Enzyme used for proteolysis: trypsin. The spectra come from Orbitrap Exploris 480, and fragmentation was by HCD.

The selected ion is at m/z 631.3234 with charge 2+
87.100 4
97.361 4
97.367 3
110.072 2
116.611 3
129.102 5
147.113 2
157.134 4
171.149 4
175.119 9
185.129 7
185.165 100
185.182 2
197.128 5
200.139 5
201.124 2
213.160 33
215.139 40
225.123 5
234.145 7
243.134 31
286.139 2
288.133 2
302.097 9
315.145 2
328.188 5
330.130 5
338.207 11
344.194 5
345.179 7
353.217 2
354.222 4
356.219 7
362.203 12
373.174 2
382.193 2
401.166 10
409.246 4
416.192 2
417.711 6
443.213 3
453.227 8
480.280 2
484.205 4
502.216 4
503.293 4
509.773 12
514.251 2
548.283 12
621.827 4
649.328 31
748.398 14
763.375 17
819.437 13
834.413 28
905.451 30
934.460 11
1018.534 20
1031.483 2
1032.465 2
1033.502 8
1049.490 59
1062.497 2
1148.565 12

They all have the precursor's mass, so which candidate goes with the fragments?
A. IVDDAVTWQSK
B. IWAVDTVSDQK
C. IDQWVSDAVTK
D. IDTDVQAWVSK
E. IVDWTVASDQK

The peptide is IVDDAVTWQSK (A).

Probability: 99%
Peak assignments: 129.102 -> y1-18, 147.113 -> y1, 185.165 -> a2, 201.124 -> internal-VT, 213.160 -> b2, 234.145 -> y2, 286.139 -> internal-DAV, 288.133 -> internal-TW, 302.097 -> internal-DDA, 315.145 -> internal-WQ, 328.188 -> b3, 330.130 -> internal-VDD, 344.194 -> y3-18, 345.179 -> y3-17, 362.203 -> y3, 401.166 -> internal-VDDA, 416.192 -> internal-TWQ, 443.213 -> b4, 514.251 -> b5, 548.283 -> y4, 649.328 -> y5, 748.398 -> y6, 819.437 -> y7, 934.460 -> y8, 1031.483 -> y9-18, 1032.465 -> y9-17, 1049.490 -> y9, 1148.565 -> y10